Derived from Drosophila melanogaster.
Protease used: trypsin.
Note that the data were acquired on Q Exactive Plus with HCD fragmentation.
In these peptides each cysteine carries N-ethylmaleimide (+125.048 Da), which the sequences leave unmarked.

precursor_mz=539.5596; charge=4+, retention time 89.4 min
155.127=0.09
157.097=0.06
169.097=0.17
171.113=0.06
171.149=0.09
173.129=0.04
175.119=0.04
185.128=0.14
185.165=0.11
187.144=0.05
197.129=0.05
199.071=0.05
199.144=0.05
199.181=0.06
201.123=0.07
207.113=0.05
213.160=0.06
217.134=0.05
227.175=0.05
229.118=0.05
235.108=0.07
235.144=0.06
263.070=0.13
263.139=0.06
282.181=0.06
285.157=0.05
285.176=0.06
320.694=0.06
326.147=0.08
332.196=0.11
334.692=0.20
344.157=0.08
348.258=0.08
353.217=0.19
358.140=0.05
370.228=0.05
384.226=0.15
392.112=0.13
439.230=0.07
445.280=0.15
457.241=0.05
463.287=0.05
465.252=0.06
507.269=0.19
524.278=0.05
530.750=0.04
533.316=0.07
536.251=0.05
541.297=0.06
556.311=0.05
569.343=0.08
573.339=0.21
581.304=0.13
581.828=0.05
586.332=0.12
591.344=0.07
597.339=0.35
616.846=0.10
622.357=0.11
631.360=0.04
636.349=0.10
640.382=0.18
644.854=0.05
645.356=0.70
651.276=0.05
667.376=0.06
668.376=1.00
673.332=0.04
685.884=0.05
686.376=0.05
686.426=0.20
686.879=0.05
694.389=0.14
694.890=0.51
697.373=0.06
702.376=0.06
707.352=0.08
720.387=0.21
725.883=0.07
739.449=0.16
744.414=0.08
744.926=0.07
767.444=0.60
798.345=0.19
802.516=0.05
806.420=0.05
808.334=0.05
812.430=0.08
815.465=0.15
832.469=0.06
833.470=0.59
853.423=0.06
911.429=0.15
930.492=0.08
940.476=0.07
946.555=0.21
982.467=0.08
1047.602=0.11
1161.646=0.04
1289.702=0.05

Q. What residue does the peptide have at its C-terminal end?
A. Lysine, symbol K.

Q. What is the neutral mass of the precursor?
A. Evaluating 4 × (m/z − 1.00728) gives 2154.209 Da.

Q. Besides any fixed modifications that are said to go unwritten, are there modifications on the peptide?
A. Yes. To report: a heavy SILAC label on R2, a heavy SILAC label on K19 and a heavy SILAC label on K20.

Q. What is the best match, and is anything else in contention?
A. SR[Label:13C(6)15N(4)]VPFAVVGANTIIEQDGK[Label:13C(6)15N(2)]K[Label:13C(6)15N(2)]
Estimated probability: 99%
Close rivals: none in contention

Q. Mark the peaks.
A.
m/z 668.376: b6+
m/z 645.356: y12++
m/z 767.444: b7+
m/z 833.470: y7+
m/z 694.890: y13++
m/z 597.339: b5+
m/z 573.339: y5-H2O+
m/z 946.555: y8+
m/z 720.387: y6+
m/z 334.692: b6++
m/z 353.217: b3+
m/z 640.382: a6+
m/z 739.449: a7+
m/z 384.226: b7++
m/z 815.465: y7-H2O+
m/z 1047.602: y9+
m/z 616.846: y11++
m/z 636.349: y12-H2O++
m/z 171.149: internal-VV-CO
m/z 155.127: y1+
m/z 569.343: a5+
m/z 344.157: internal-GANT
m/z 348.258: y3+
m/z 591.344: y5+
m/z 702.376: y6-H2O+
m/z 199.181: internal-II-CO
m/z 171.113: internal-AV
m/z 157.097: internal-VG
m/z 686.879: y13-NH3++ iso1
m/z 1289.702: y12+
m/z 463.287: y4+
m/z 685.884: y13-H2O++
m/z 197.129: internal-VP
m/z 227.175: internal-II
m/z 686.376: y13-NH3++
m/z 199.144: internal-VV
m/z 1161.646: y10+